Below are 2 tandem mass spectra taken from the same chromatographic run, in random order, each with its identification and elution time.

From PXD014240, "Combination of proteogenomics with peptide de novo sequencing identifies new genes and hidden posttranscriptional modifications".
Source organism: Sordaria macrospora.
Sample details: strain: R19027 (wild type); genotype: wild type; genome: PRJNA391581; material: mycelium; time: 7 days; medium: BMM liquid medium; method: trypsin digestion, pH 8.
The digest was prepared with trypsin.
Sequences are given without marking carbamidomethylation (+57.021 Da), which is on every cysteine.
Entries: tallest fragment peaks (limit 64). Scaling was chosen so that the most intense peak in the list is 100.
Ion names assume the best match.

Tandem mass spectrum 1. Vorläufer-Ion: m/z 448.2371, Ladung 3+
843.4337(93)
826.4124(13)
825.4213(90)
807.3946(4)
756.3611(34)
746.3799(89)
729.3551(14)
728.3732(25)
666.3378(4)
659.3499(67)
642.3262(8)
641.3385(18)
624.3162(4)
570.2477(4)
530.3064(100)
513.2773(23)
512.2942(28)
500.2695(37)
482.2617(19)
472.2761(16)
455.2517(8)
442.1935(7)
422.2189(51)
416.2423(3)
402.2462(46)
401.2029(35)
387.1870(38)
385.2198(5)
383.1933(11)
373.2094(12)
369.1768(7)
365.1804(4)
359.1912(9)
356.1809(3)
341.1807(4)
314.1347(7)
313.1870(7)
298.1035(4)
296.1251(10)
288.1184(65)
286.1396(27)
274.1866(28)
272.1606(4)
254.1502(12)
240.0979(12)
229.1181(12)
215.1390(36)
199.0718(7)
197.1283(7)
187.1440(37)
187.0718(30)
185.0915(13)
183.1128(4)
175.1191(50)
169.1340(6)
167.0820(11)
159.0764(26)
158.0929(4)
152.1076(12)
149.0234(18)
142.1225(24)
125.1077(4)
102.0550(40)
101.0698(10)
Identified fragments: 175.1191 is y(1), 274.1866 is y(2), 402.2462 is y(3), 530.3064 is y(4), 659.3499 is y(5), 746.3799 is y(6), 843.4337 is y(7), 422.2189 is y(7) 2+, 215.1390 is b(2), 272.1606 is b(3), 401.2029 is b(4), 500.2695 is b(5), 158.0929 is y(1)-NH3, 385.2198 is y(3)-NH3, 512.2942 is y(4)-H2O, 513.2773 is y(4)-NH3, 641.3385 is y(5)-H2O, 642.3262 is y(5)-NH3, 728.3732 is y(6)-H2O, 729.3551 is y(6)-NH3, 365.1804 is y(6)-NH3 2+, 825.4213 is y(7)-H2O, 826.4124 is y(7)-NH3, 197.1283 is b(2)-H2O, 254.1502 is b(3)-H2O, 383.1933 is b(4)-H2O, 482.2617 is b(5)-H2O, 187.1440 is a(2), 373.2094 is a(4), 472.2761 is a(5), 159.0764 is int TG, 167.0820 is int PS-H2O, 185.0915 is int PS, 187.0718 is int GE, 229.1181 is int EV, 286.1396 is int GEV, 288.1184 is int TGE, 296.1251 is int PSE-H2O, 314.1347 is int PSE, 387.1870 is int TGEV, 442.1935 is int PSEQ, 101.0698 is Imm-Q, 102.0550 is Imm-E
First choice: LTGEVPSEQQVR
Reliability: 0.99
RT: 22.7 min

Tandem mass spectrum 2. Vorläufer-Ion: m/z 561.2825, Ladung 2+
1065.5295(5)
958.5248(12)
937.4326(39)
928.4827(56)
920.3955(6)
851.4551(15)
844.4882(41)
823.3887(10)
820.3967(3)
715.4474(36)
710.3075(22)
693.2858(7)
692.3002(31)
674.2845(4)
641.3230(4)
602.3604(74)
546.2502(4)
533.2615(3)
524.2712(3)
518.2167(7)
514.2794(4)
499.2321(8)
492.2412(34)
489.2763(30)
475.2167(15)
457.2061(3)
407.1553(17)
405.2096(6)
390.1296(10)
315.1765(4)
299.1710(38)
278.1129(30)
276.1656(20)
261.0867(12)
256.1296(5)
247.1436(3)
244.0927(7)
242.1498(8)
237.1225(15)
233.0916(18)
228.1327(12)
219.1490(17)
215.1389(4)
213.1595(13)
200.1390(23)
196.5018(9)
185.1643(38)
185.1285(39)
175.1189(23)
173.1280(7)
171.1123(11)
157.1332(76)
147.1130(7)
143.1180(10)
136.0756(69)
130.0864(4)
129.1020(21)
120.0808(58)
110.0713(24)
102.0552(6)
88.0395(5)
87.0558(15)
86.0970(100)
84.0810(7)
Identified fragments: 175.1189 is y(1), 276.1656 is y(2), 405.2096 is y(3), 492.2412 is y(4), 710.3075 is y(5), 823.3887 is y(6), 937.4326 is y(7), 185.1285 is b(2), 299.1710 is b(3), 475.2167 is y(4)-NH3, 692.3002 is y(5)-H2O, 693.2858 is y(5)-NH3, 157.1332 is a(2), 86.0970 is Imm-L/I, 87.0558 is Imm-N, 102.0552 is Imm-E
First choice: AINLW(+31.99)SETR
Reliability: 0.90
RT: 43.8 min